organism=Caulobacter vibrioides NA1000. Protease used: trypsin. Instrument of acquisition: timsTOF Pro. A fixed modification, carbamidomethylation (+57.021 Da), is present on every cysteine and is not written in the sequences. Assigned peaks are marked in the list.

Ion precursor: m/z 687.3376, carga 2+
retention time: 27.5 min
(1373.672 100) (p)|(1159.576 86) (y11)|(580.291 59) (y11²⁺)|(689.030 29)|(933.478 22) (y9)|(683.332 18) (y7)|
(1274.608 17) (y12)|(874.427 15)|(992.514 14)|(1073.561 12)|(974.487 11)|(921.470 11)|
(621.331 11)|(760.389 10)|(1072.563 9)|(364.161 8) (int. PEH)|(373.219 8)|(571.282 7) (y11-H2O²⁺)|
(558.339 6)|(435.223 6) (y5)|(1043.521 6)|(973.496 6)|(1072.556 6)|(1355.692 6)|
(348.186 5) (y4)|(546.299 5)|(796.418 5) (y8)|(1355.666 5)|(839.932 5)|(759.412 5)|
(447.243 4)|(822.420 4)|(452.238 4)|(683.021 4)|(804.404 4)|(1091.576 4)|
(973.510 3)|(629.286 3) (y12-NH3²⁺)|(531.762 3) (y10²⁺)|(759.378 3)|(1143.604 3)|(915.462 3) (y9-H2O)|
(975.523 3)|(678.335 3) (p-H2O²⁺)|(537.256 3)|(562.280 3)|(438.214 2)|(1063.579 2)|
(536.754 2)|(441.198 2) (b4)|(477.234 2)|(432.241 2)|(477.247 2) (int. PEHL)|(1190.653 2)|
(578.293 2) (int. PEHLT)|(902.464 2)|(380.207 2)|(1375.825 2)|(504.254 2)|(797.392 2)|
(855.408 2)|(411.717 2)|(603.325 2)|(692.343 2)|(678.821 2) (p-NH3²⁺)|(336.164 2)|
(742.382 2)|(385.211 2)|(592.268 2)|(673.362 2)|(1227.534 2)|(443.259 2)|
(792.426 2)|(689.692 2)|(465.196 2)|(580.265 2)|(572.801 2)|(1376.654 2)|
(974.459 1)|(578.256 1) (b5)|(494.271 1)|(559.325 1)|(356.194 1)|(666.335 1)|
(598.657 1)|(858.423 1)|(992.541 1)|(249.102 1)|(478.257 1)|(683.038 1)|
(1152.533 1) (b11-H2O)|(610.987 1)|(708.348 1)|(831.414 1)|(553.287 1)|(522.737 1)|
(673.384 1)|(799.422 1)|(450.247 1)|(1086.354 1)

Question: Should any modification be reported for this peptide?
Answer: No, none to report.

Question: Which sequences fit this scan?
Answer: VDPEHLTFSSGGK [0.99]

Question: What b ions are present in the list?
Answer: b4 and b5.

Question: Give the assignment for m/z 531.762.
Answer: The annotation at m/z 531.762 is y10²⁺, which stands for the last 10 residues (EHLTFSSGGK), charge 2+.

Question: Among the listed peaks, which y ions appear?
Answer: y4, y5, y7, y8, y9, y10, y11 and y12.

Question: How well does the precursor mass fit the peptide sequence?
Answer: That is an error of -1.2 ppm, since the calculated m/z is 687.3384.